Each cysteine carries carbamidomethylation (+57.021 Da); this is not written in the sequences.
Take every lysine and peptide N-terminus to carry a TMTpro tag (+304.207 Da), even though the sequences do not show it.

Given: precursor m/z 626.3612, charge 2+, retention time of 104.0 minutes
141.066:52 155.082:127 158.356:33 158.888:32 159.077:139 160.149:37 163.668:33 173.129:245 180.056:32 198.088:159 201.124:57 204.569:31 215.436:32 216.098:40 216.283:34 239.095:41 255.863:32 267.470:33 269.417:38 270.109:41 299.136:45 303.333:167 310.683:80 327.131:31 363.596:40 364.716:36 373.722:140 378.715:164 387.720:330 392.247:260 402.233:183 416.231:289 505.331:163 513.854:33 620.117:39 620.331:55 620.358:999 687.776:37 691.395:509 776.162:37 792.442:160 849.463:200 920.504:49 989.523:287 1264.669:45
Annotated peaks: 392.247 = b1 +S, 505.331 = b2 +L, 620.358 = b3 +D, 691.395 = b4 +A, 792.442 = b5 +T, 849.463 = b6 +G, 920.504 = b7 +A, 989.523 = b8-H2O, 141.066 = internal TG-H2O, 159.077 = internal TG, 173.129 = internal SI-CO, 198.088 = internal GAS-H2O, 201.124 = internal SI, 216.098 = internal GAS
Peptide call: SLDATGASIL
Certainty: confident
Molecular formula: C48[13C]7H95N11[15N]2O19
Calculated monoisotopic mass: 1250.7043 Da
Backbone bonds with an ion: 7 of 9
Precursor neutral mass: 1250.708 Da
Order taken from the database: S8-L10

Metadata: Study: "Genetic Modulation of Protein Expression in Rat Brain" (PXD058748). Organism: Rattus norvegicus. Conditions of this sample: material: whole brain. The protease used was trypsin. Acquisition details: instrument Orbitrap Fusion, fragmentation HCD.